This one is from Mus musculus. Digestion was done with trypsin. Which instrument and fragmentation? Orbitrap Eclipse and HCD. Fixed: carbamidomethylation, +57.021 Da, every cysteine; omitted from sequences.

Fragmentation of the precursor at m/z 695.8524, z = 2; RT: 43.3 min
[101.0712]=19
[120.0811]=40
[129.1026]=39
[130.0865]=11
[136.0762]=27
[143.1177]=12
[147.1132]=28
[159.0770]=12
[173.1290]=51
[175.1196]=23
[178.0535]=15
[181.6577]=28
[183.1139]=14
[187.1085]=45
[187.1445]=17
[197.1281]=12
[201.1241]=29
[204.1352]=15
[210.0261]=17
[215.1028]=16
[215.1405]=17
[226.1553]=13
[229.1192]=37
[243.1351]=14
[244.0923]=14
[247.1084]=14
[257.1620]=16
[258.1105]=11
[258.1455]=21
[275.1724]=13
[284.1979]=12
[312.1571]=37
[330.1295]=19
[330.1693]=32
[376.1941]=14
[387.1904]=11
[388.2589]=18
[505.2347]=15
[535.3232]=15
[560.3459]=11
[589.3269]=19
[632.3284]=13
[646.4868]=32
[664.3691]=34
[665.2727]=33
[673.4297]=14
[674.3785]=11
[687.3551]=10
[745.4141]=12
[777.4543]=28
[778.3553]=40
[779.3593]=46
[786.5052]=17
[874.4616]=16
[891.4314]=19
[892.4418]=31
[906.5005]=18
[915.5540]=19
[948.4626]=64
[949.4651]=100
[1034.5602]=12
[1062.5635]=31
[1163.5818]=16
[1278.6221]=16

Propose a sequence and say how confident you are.
  IDTLGLLCESNR - confident

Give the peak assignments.
y8 at 948.4626; y6 at 778.3553; b3-H2O at 312.1571; b2 at 229.1192; y5 at 665.2727; b3 at 330.1693; a2 at 201.1241; y1 at 175.1196; y7 at 891.4314; y4 at 505.2347; y3 at 376.1941; LGL internal at 284.1979; DTLG internal at 387.1904
Probably mixed in: DVDFELIKVEGK (2+), giving y1 at 147.1132; y2 at 204.1352; b2 at 215.1028; b3 at 330.1295; y5 at 560.3459; y6 at 673.4297; y8 at 915.5540